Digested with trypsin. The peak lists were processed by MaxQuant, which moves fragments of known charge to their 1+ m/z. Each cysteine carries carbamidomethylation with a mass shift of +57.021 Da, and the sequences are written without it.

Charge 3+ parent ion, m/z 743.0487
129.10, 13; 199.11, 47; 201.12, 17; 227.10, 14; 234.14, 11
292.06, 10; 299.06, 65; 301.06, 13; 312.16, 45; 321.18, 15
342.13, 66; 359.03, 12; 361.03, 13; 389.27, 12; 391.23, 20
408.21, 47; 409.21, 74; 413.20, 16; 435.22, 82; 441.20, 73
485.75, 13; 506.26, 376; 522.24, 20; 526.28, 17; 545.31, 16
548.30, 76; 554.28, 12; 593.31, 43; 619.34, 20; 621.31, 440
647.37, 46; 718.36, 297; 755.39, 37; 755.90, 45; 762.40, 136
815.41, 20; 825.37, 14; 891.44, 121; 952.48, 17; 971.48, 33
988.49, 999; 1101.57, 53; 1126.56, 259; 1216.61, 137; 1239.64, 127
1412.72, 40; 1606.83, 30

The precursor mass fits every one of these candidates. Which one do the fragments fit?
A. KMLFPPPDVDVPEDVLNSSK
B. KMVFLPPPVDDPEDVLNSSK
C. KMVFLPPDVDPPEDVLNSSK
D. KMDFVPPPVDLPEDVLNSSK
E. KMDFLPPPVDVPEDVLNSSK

KMDFVPPPVDLPEDVLNSSK, option D.

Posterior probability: 99%
Interpreted peaks: 234.14: y2 +SK, 321.18: y3 +S, 435.22: y4 +N, 548.30: y5 +L, 647.37: y6 +V, 762.40: y7 +D, 891.44: y8 +E, 988.49: y9 +P, 1101.57: y10 +L, 1216.61: y11 +D, 1412.72: y13 +PV, 755.39: y14²⁺ +P, 1606.83: y15 +P, 522.24: b4, 621.31: b5 +V, 718.36: b6 +P, 815.41: b7 +P, 408.21: b7²⁺, 506.26: b9²⁺ +PV, 1126.56: b10 +D, 1239.64: b11 +L, 129.10: y1-H2O, 971.48: y9-NH3, 485.75: y9-H2O²⁺, 593.31: a5, 199.11: int. PE-CO, 227.10: int. PE, 312.16: int. PVD, 342.13: int. PED, 391.23: int. VPPP, 409.21: int. PPVD, 441.20: int. PEDV, 554.28: int. PEDVL, 619.34: int. PPPVDL